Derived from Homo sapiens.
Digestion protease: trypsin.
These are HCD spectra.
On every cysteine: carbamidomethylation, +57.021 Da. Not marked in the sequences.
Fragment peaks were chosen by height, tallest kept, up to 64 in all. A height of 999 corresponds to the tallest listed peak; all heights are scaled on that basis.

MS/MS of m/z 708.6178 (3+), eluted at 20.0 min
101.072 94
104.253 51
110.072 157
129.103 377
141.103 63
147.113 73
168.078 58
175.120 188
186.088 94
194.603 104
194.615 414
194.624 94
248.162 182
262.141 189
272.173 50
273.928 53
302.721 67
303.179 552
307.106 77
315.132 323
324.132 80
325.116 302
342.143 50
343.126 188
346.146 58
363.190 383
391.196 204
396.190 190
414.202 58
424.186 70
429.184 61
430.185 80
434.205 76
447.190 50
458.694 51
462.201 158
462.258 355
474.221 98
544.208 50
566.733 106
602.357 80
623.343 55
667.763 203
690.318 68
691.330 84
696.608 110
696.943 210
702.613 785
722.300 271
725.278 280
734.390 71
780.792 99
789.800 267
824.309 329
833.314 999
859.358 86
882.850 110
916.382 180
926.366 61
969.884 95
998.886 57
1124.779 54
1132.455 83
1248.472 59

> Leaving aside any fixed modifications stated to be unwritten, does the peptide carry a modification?
Yep: deamidation on Q7.

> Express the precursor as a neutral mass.
First m/z − 1.00728, then × 3: 2122.832 Da.

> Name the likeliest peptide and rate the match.
QGSSVSQ(deam)DSDSEGHSEDSER (very high)

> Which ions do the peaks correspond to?
* 101.072 = a1
* 110.072 = immonium H
* 168.078 = b2-H2O
* 175.120 = y1
* 186.088 = b2
* 324.132 = internal EGH
* 342.143 = b4-H2O
* 343.126 = b4-NH3
* 391.196 = y3
* 430.185 = y7^2
* 458.694 = y8^2
* 566.733 = y10^2
* 667.763 = y12^2
* 702.613 = prec-H2O^3
* 722.300 = y6
* 725.278 = y13^2
* 780.792 = y14-H2O^2
* 789.800 = y14^2
* 824.309 = y15-H2O^2
* 833.314 = y15^2
* 859.358 = y7
* 882.850 = y16^2
* 916.382 = y8
* 926.366 = y17^2
* 969.884 = y18^2
* 1132.455 = y10

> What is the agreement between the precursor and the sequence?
+7.4 ppm, based on a calculated m/z of 708.6126.

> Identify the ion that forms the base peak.
m/z 833.314 = y15^2; the last 15 residues (SQDSDSEGHSEDSER), charge 2+.